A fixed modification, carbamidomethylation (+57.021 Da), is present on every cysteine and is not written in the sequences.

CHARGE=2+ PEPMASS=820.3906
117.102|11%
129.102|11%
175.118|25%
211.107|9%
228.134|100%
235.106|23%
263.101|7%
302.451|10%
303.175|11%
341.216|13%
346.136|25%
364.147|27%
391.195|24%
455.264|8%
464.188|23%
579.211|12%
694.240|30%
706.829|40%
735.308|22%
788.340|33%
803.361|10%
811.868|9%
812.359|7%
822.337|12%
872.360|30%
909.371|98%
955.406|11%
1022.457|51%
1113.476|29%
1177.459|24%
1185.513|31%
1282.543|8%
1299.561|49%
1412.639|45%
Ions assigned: 175.118 [y(1)] | 464.188 [y(3)] | 579.211 [y(4)] | 694.240 [y(5)] | 822.337 [y(6)] | 909.371 [y(7)] | 1022.457 [y(8)] | 1185.513 [y(9)] | 1299.561 [y(10)] | 1412.639 [y(11)] | 706.829 [y(11)(2+)] | 228.134 [b(2)] | 341.216 [b(3)] | 455.264 [b(4)] | 1282.543 [y(10)-NH3] | 211.107 [b(2)-NH3] | 811.868 [prec-NH3(2+)] | 391.195 [internal LNY]
Hits:
#1 VQLNYISKDDCER | high
Formula: C68H110N20O25S | Calculated mass: 1638.7672 Da | Matched intensity: 67% | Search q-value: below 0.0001 | Residues the ladder does not order: V1-Q2, C11-E12
Likely interfering peptide: DFTVSAM(ox)HGDMEQR, 2+, precursor 820.35. Ions: 263.101 [b(2)] | 303.175 [y(2)] | 364.147 [b(3)] | 735.308 [y(6)] | 872.360 [y(7)] | 1177.459 [y(10)]

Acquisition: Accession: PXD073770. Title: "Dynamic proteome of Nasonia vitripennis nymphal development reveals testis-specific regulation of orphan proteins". The sample was sourced from Nasonia vitripennis. Proteins were proteolysed with trypsin. Data were collected on Q Exactive HF.